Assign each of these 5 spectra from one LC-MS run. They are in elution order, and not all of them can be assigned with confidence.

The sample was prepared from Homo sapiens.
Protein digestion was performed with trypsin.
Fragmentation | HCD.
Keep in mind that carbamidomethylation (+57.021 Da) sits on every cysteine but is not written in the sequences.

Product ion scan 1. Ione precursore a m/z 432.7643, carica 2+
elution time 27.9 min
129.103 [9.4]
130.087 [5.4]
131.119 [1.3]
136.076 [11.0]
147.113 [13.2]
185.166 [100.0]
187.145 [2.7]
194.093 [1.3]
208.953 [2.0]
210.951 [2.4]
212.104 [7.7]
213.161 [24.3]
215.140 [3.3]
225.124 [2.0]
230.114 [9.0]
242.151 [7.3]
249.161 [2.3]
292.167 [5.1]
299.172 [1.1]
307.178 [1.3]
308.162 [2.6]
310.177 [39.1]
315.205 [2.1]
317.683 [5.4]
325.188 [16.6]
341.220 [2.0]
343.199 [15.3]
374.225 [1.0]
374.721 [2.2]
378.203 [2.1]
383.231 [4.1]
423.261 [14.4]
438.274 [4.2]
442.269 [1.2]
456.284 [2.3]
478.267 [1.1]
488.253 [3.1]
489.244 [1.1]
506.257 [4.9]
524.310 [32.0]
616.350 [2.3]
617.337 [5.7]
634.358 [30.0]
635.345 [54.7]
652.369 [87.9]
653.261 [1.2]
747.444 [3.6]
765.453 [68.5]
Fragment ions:
  185.166 a2
  652.369 y5
  765.453 y6
  635.345 y5-17
  310.177 y2
  524.310 y4
  634.358 y5-18
  213.161 b2
  325.188 LQT-18 internal
  343.199 LQT internal
  423.261 y3
  147.113 y1
  136.076 Imm-Y
  129.103 y1-18
  230.114 QT internal
  212.104 QT-18 internal
  242.151 LQ internal
  317.683 y5-18^2
  130.087 y1-17
  292.167 y2-18
  383.231 y6^2
  747.444 y6-18
  215.140 TI internal
  187.145 TI-28 internal
  456.284 LQTI internal
  374.721 y6-17^2
  378.203 TIY internal
  341.220 b3
  442.269 b4
  374.225 y6-18^2
Putative peptide: VLQTIYK
Chance of being right: 99%
Other contenders: none in contention
Formula: C41H69N9O11
Explained intensity: 93%
Measured neutral mass: 863.514 Da
Residues whose order the peaks leave open: none

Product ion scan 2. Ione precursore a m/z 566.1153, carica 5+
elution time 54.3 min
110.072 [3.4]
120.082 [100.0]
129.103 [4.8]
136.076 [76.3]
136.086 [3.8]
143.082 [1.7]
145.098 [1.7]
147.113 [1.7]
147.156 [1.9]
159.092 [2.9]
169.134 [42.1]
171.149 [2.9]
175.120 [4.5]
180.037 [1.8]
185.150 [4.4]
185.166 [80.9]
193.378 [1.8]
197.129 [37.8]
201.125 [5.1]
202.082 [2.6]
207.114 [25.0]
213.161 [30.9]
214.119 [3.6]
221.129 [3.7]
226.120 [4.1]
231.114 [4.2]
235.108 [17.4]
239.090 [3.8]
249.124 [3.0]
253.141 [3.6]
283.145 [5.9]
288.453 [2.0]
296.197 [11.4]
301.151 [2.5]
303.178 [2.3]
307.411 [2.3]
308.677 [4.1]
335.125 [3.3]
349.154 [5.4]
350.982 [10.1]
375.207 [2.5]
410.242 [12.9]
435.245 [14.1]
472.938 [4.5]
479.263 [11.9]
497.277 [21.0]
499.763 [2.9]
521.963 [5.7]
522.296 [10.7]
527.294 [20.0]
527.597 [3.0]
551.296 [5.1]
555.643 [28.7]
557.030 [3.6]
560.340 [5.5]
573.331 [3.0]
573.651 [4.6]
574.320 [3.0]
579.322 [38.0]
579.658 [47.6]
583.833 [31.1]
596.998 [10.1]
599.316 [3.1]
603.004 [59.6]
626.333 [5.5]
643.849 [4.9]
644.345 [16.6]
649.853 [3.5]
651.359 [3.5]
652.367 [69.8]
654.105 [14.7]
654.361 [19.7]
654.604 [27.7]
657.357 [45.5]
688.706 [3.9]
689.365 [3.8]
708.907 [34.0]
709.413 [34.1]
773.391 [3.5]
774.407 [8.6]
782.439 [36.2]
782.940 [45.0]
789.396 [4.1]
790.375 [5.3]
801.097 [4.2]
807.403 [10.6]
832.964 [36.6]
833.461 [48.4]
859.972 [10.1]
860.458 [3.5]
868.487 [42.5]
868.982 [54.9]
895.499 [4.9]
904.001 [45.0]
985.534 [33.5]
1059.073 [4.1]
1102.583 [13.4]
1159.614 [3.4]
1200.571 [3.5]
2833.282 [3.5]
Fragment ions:
  120.082 Imm-F
  185.166 a2
  136.076 Imm-Y
  652.367 y10^2
  603.004 y15^3
  868.982 y14^2+i
  833.461 y13^2+i
  579.658 y14^3+i
  657.357 y16^3
  782.940 y12^2+i
  904.001 y15^2
  868.487 y14^2
  169.134 PV-28 internal
  579.322 y14^3
  197.129 PV internal
  832.964 y13^2
  782.439 y12^2
  709.413 y11^2+i
  708.907 y11^2
  985.534 y16^2
  583.833 y9^2
  213.161 b2
  555.643 y13^3
  207.114 SF-28 internal
  497.277 PVVNS internal
  527.294 y8^2
  235.108 SF internal
  644.345 PVVNSF internal
  435.245 y10^3
  1102.583 y18^2
  410.242 PVVN internal
  296.197 PVV internal
  522.296 y12^3+i
  859.972 y14-17^2
  521.963 y12^3
  349.154 NSF internal
  643.849 y10-17^2
  895.499 y15-17^2
  175.120 y1
  472.938 y11^3
  231.114 TF-18 internal
  1059.073 y17^2
  221.129 TF-28 internal
  214.119 VN internal
  110.072 Imm-H
  1159.614 y19^2
  249.124 TF internal
  159.092 Imm-W
  202.082 NS internal
  301.151 VNS internal
  303.178 y2
  143.082 AA internal
Putative peptide: VIPVVNSFYAATFLHLAHVWRTQR as its M+1 isotope
Chance of being right: 90%
Other contenders: none in contention
Formula: C134H201N37O31
Explained intensity: 84%
Measured neutral mass: 2825.540 Da (M+1 peak)
Residues whose order the peaks leave open: V1-I2, P3-V5, A17-T22

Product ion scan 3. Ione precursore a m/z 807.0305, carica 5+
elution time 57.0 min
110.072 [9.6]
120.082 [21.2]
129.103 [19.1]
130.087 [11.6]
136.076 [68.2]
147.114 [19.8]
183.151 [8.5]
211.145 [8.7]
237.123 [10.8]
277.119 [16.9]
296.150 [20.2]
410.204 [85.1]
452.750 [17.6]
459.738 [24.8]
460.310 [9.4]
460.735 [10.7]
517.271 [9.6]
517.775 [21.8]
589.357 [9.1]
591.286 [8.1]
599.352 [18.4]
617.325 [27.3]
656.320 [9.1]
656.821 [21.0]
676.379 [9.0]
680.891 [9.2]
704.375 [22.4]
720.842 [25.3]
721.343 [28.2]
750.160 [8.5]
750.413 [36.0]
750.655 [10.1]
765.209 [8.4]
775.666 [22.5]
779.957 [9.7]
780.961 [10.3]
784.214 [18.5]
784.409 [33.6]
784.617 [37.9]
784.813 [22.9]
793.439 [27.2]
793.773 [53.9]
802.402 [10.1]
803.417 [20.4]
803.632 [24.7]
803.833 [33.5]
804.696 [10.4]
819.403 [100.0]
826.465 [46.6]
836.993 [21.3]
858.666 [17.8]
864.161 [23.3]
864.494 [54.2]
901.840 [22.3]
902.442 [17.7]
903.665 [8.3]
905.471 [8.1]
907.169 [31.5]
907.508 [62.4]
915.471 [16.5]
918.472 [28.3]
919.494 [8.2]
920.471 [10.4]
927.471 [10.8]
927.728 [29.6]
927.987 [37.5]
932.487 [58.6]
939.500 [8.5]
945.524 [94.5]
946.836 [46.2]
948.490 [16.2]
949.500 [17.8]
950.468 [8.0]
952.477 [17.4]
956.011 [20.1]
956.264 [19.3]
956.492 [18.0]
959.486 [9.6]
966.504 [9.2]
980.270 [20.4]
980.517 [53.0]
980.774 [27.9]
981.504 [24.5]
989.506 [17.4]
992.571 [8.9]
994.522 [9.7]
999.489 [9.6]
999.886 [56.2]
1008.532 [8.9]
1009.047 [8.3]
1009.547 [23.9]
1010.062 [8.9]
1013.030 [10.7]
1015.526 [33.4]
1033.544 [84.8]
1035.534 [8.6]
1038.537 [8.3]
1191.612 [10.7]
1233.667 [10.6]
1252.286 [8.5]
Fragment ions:
  819.403 b7
  945.524 y24^3
  410.204 b7^2
  1033.544 b9
  136.076 Imm-Y
  907.508 y23^3+i
  932.487 b8
  864.494 y22^3+i
  793.773 y20^3+i
  826.465 y21^3
  784.409 y33^5+i
  1015.526 b9-18
  907.169 y23^3
  721.343 b12^2+i
  793.439 y20^3
  720.842 b12^2
  864.161 y22^3
  704.375 b6
  517.775 b9^2+i
  120.082 Imm-F
  656.821 b11^2+i
  803.417 precursor-17^5
  147.114 y1
  129.103 y1-18
  784.214 y33^5
  915.471 b8-17
  130.087 y1-17
  110.072 Imm-H
  517.271 b9^2
  460.310 y4
  589.357 y5
  656.320 b11^2
  676.379 a6
  211.145 b2
  183.151 a2
  905.471 y8
  591.286 PIHNE internal
Putative peptide: IPIHNEDITYDELVLMMQRVFRGKLLSNDEVTIK as its M+1 isotope
Chance of being right: 80%
Other contenders: IPIHNEDITYDELVLMMQ(+0.98)RVFRGKLLSNDEVTIK (10%)
Measured neutral mass: 4030.116 Da (M+1 peak)

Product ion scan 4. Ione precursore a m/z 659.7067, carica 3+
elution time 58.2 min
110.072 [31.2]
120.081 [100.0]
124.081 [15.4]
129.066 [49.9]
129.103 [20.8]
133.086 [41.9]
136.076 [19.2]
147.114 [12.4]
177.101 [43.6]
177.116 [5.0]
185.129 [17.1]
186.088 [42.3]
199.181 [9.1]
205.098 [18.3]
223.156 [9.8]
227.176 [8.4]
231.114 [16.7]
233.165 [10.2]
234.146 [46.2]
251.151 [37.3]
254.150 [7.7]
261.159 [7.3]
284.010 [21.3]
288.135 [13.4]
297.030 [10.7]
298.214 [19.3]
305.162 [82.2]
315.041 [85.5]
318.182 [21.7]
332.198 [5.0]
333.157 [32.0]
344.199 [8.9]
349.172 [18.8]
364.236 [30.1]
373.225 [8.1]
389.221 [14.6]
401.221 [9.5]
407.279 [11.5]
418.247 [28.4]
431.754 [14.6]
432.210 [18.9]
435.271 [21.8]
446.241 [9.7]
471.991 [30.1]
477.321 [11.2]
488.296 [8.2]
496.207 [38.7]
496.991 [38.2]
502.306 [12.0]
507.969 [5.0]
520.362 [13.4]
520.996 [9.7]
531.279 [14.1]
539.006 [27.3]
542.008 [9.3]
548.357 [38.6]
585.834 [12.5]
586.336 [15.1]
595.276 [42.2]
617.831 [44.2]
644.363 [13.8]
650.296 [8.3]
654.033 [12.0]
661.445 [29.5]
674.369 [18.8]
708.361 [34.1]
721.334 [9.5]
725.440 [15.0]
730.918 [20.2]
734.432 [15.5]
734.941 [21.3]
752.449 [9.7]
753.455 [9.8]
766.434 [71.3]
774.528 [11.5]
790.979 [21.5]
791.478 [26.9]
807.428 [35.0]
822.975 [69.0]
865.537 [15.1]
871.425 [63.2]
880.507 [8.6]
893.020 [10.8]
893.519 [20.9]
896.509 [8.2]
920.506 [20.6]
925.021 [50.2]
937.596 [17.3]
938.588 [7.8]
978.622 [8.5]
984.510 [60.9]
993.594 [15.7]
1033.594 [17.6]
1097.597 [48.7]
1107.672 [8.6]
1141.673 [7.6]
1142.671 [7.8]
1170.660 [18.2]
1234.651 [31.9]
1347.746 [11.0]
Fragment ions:
  120.081 Imm-F
  305.162 a4
  766.434 y13^2
  822.975 y14^2
  871.425 y7
  984.510 y8
  925.021 y16^2
  129.066 b2
  1097.597 y9
  234.146 y2
  617.831 y10^2
  177.101 GF-28 internal
  186.088 b3
  595.276 y5
  496.207 y4
  251.151 LH internal
  807.428 y7-64
  708.361 y6
  333.157 b4
  1234.651 y10
  110.072 Imm-H
  364.236 LLH internal
  418.247 a5
  791.478 y14-64^2+i
  435.271 ALLH internal
  318.182 GFL internal
  790.979 y14-64^2
  893.519 y16-64^2+i
  129.103 y1-18
  920.506 y8-64
  730.918 y12^2
  298.214 LAL internal
  136.076 Imm-Y
  432.210 y4-64
  674.369 y11^2
  349.172 y3
  205.098 GF internal
  1170.660 y10-64
  1033.594 y9-64
  185.129 LA internal
  993.594 b10
  734.432 y13-64^2
  586.336 y10-64^2+i
  725.440 b8-18
  431.754 b9-18^2
  389.221 AGFL internal
  531.279 y5-64
  644.363 y6-64
  585.834 y10-64^2
  147.114 y1
  654.033 precursor-17^3
  477.321 LLHL internal
  1347.746 y11
  893.020 y16-64^2
  233.165 FL-28 internal
  223.156 LH-28 internal
  446.241 b5
  199.181 LL-28 internal
  880.507 b9
  227.176 LL internal
  488.296 b10-18^2
  896.509 y15^2
  261.159 FL internal
  332.198 FLA internal
Putative peptide: GAGFLALLHLLYLVM(+15.99)DSK
Chance of being right: 99%
Other contenders: none in contention
Formula: C93H149N21O24S
Explained intensity: 74%
Measured neutral mass: 1976.098 Da
Residues whose order the peaks leave open: G1-A2

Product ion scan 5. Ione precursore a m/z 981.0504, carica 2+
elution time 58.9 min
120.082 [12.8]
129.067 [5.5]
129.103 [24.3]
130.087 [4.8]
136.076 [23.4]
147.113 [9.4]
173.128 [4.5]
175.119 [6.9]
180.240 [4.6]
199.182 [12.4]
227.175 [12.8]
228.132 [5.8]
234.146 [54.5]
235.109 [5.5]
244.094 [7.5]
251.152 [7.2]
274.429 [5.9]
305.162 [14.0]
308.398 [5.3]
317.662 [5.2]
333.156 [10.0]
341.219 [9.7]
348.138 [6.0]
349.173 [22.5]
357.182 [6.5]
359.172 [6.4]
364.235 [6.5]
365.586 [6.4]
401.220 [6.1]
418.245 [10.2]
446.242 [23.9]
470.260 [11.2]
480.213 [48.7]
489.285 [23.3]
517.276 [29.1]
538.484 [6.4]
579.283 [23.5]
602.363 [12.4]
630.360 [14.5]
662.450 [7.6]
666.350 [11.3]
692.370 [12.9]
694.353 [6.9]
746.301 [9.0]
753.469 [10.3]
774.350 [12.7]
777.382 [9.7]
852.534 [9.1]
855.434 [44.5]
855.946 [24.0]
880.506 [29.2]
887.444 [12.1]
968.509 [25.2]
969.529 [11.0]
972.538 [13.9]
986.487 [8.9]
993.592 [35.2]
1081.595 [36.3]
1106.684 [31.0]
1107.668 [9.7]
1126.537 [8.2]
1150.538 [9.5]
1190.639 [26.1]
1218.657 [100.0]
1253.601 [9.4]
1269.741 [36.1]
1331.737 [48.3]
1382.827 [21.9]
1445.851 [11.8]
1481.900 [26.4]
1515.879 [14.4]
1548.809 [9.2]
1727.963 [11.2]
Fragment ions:
  1218.657 y10
  234.146 y2
  480.213 y4
  1331.737 y11
  855.434 y7
  1081.595 y9
  1269.741 b12
  993.592 b10
  1106.684 b11
  880.506 b9
  517.276 b6
  1481.900 b14
  968.509 y8
  129.103 y1-18
  446.242 b5
  579.283 y5
  136.076 Imm-Y
  489.285 a6
  349.173 y3
  1382.827 b13
  630.360 b7
  1515.879 y13
  305.162 a4
  972.538 precursor-17^2
  692.370 y6
  120.082 Imm-F
  227.175 LL internal
  199.182 LL-28 internal
  1727.963 b16
  418.245 a5
  333.156 b4
  147.113 y1
  251.152 LH internal
  364.235 LLH internal
  129.067 b2
  130.087 y1-17
Putative peptide: GAGFLALLHLLYLVMDSK
Chance of being right: 99%
Other contenders: none in contention
Formula: C93H149N21O23S
Explained intensity: 72%
Measured neutral mass: 1960.086 Da
Residues whose order the peaks leave open: G1-A2, G3-F4